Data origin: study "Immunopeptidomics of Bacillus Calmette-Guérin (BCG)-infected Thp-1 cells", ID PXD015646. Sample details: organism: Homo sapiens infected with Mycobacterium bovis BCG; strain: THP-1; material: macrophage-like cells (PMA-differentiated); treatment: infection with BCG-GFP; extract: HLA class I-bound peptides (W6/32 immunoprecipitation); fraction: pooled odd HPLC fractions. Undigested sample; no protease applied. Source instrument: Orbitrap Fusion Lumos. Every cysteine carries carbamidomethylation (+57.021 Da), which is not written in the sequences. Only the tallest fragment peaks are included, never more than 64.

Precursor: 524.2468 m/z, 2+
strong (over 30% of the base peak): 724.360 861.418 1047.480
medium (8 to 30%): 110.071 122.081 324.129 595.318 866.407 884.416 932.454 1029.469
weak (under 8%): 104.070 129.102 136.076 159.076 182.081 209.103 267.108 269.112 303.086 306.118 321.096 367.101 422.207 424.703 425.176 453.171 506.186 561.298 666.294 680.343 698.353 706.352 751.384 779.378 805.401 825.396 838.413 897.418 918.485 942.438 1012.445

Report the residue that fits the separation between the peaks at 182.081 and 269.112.
gap=87.031; residue=serine (S); residue mass=87.032

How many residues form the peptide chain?
It has 9 residues.

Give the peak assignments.
110.071 = immonium H, 136.076 = immonium Y, 159.076 = a_2, 182.081 = y_1, 209.103 = AH internal, 267.108 = HE internal, 269.112 = y_2, 306.118 = b_3-H2O, 324.129 = b_3, 422.207 = y_7-H2O²⁺, 424.703 = b_8-H2O²⁺, 425.176 = a_4, 453.171 = b_4, 595.318 = y_5, 666.294 = b_6, 706.352 = y_6-H2O, 724.360 = y_6, 751.384 = a_7, 779.378 = b_7, 838.413 = a_8, 861.418 = y_7, 866.407 = b_8, 932.454 = y_8, 1047.480 = precursor

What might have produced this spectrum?
DAHEGRLSY, probability 0.99

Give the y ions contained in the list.
y1, y2, y5, y6, y7 and y8.